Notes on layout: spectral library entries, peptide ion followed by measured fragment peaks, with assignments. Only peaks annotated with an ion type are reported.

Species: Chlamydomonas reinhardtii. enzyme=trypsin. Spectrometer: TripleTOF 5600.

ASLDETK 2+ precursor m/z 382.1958
605.324 / 1.00 <y5>
492.227 / 0.41 <y4>
692.351 / 0.33 <y6>
248.160 / 0.17 <y2>
254.147 / 0.08 <b3-H2O>
346.123 / 0.08 <int(DET)>
373.195 / 0.08 <precursor-H2O^2>
377.202 / 0.08 <y3>
Match confidence: 99%